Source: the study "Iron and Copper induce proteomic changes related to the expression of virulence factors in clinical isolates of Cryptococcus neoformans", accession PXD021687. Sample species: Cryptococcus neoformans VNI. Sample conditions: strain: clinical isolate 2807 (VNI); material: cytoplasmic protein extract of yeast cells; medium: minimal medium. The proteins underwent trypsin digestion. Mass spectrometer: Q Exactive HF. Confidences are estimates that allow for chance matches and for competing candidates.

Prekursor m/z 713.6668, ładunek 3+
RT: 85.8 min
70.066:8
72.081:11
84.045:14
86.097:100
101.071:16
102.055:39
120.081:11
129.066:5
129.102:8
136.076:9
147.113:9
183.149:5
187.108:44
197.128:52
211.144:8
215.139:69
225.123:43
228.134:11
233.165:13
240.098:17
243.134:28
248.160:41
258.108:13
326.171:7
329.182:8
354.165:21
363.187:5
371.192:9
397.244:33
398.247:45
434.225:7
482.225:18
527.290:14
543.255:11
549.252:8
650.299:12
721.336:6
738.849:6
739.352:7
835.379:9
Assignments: 147.113: y1 +K; 248.160: y2 +T; 363.187: y3 +D; 434.225: y4 +A; 549.252: y5 +D; 650.299: y6 +T; 721.336: y7 +A; 835.379: y8 +N; 738.849: y13++; 243.134: b2 +EL; 129.102: y1-H2O; 225.123: b2-H2O; 354.165: b3-H2O; 482.225: b4-H2O; 102.055: a1; 215.139: a2; 228.134: internal IN; 240.098: internal EQ-H2O; 258.108: internal EQ; 371.192: internal LEQ; 84.045: immonium E-H2O; 86.097: immonium L/I; 101.071: immonium Q; 136.076: immonium Y; 739.352: y13++ M+1
Top candidate: ELEQYYDHIINATDADTK
Reliability: 0.99
Not ruled out: none in contention
Mods: none; Species: Cryptococcus neoformans; Neutral mass: 2137.979 Da; Order not fixed by the main ion series: E1-L2, E3-Y5, Y6-I10